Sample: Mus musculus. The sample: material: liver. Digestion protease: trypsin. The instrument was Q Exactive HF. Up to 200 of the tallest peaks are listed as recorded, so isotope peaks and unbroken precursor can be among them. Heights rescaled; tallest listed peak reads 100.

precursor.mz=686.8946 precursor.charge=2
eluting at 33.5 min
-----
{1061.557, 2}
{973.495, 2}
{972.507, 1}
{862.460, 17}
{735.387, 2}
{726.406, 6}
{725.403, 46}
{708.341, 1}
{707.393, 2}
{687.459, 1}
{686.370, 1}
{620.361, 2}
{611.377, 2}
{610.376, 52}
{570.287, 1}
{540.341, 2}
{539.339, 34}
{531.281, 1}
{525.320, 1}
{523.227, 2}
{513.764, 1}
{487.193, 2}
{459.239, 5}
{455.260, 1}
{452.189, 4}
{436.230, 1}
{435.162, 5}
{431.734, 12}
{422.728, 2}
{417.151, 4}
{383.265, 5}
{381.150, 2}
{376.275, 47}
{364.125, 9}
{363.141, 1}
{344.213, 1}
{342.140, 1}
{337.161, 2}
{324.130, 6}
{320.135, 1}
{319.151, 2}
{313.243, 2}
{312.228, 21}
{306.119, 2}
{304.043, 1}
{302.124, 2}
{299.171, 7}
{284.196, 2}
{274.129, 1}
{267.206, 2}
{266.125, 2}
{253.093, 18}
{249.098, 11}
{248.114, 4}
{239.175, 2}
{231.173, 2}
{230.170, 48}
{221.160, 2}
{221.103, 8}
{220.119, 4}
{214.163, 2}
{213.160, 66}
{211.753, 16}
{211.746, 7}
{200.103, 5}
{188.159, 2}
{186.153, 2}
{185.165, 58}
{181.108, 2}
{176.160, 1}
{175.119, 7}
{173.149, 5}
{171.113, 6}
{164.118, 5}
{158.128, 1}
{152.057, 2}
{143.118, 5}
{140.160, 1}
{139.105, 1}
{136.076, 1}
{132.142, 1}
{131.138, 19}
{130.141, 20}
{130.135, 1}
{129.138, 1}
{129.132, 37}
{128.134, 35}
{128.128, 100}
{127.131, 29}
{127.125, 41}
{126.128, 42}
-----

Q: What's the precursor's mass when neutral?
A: Take the m/z, subtract 1.00728, multiply what remains by 2, and you get 1371.775 Da.

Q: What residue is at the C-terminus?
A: Lysine (K).

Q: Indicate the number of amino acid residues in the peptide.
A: Residue count: 10.

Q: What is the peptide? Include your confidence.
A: VLVAQHDAYK[+229.1629] - 0.99

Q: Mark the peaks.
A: {"126.13": "reporter", "127.13": "reporter", "127.13": "reporter", "128.13": "reporter", "128.13": "reporter", "129.13": "reporter", "129.14": "reporter", "130.14": "reporter", "130.14": "reporter", "131.14": "reporter", "132.14": "reporter M+1", "136.08": "imm(Y)", "143.12": "int VA-CO", "171.11": "int VA", "185.17": "a2", "200.10": "int AQ", "213.16": "b2", "214.16": "b2 M+1", "230.17": "whole tag", "231.17": "whole tag M+1", "253.09": "int HD", "266.13": "int QH", "284.20": "int LVA", "299.17": "int VAQ", "312.23": "b3", "324.13": "int HDA", "337.16": "int AQH", "376.28": "y1", "381.15": "int QHD", "383.27": "b4", "422.73": "y5-H2O 2+", "431.73": "y5 2+", "436.23": "int VAQH", "452.19": "int AQHD", "487.19": "int HDAY", "531.28": "y7 2+", "539.34": "y2", "540.34": "y2 M+1", "610.38": "y3", "611.38": "y3 M+1", "707.39": "y4-H2O", "725.40": "y4", "726.41": "y4 M+1", "862.46": "y5", "972.51": "y6-H2O", "973.50": "y6-NH3", "1061.56": "y7"}

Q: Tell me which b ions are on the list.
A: b2, b3 and b4.

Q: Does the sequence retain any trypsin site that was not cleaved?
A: Count: 0.

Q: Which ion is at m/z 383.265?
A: The peak at m/z 383.265 is b4: the first 4 residues (VLVA), charge 1+.

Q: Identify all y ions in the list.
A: y1, y2, y3, y4, y5 and y7.